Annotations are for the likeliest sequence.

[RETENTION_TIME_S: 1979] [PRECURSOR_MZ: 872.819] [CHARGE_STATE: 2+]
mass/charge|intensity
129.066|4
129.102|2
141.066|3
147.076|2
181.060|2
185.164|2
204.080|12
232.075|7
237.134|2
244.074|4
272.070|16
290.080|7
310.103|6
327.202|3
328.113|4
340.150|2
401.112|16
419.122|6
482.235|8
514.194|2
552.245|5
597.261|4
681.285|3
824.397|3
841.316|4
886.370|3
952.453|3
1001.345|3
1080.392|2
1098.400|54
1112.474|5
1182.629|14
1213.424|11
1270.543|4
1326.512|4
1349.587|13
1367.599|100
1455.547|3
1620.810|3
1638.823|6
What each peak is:
* 552.245 = y5
* 681.285 = y6
* 841.316 = y7
* 1001.345 = y8
* 1098.400 = y9
* 1213.424 = y10
* 1326.512 = y11
* 1455.547 = y12
* 290.080 = b2
* 419.122 = b3
* 129.102 = y1-H2O
* 1080.392 = y9-H2O
* 272.070 = b2-H2O
* 401.112 = b3-H2O
* 514.194 = b4-H2O
Plausible peptides:
1. EC(cam)ELDPC(cam)C(cam)EGSTC(cam)K | 0.99
Mods: carbamidomethylation on C2, carbamidomethylation on C7, carbamidomethylation on C8 and carbamidomethylation on C13 | Chemical formula: C65H105N19O29S4 | Monoisotopic mass: 1743.6208 Da | Neutral mass: 1743.623 Da | Order not fixed by the main ion series: E1-C2, G10-K14

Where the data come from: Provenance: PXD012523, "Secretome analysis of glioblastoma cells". Taxon: Homo sapiens. Conditions of this sample: strain: LN308 glioblastoma cell line; material: conditioned medium (secretome); medium: serum-free DMEM; extract: ethanol-precipitated proteins, tryptic digest. For digestion, trypsin was used. Note that the instrument was Q Exactive.